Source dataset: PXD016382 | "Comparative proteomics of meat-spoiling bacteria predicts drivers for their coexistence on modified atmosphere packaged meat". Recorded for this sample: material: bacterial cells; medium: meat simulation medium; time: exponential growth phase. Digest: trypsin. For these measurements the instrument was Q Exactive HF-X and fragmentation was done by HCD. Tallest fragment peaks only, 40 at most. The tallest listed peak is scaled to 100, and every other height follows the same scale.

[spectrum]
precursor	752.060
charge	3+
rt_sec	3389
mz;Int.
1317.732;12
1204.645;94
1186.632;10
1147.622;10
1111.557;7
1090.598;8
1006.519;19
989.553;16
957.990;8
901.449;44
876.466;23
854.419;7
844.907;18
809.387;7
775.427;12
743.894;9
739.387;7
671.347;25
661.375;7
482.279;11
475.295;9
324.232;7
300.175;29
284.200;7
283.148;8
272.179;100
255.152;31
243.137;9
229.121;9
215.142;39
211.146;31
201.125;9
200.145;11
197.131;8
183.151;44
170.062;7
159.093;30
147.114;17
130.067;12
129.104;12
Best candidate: EIPIIADEYVEKDFGTGMVK [90%]
Mods: none
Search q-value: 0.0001
Peaks accounted for:
* 147.114 = y1
* 739.387 = y7
* 854.419 = y8
* 1111.557 = y10
* 809.387 = y14 2+
* 844.907 = y15 2+
* 901.449 = y16 2+
* 957.990 = y17 2+
* 1006.519 = y18 2+
* 671.347 = y18 3+
* 243.137 = b2
* 129.104 = y1-H2O
* 215.142 = a2
* 324.232 = internal IPI
Probably mixed in: WLGGTLTNWNTIK, 2+, precursor 752.41. Ions: b2 300.175, y4 475.295, y5 661.375, y7 876.466, y8 989.553, y9 1090.598, y10 1147.622, y11 1204.645, y12 1317.732